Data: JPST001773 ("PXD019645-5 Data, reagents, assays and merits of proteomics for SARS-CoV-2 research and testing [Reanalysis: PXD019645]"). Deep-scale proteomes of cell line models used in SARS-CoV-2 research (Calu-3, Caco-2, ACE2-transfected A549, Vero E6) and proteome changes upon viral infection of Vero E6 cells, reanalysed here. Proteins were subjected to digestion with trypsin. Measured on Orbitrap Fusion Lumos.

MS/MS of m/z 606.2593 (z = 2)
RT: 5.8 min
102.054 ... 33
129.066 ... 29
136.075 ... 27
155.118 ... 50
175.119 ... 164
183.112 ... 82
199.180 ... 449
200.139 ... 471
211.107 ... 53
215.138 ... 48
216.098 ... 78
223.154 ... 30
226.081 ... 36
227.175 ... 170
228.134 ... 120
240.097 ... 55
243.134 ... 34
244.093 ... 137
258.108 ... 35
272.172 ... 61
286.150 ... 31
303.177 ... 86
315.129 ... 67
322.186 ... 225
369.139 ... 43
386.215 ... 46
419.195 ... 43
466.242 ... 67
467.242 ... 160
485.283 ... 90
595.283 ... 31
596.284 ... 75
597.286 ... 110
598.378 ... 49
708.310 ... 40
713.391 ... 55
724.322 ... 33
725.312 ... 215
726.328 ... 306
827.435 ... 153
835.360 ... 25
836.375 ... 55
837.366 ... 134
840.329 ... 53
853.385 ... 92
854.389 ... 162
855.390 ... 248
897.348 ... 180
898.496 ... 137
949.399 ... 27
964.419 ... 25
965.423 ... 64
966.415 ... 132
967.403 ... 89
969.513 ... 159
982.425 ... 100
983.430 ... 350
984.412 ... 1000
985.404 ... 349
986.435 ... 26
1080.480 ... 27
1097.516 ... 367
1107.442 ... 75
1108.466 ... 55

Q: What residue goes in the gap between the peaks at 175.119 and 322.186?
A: With a residue mass of 147.068, phenylalanine (F) matches the gap of 147.067.

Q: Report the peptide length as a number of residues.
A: It has 10 residues.

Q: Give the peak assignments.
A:
- y1, 175.119
- y2, 322.186
- y6, 840.329
- y7, 897.348
- b2, 228.134
- b2-NH3, 211.107
- a2, 200.139

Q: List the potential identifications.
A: NLSGDC[+57.0215]QDFR
Probability: 99%
Other contenders: none in contention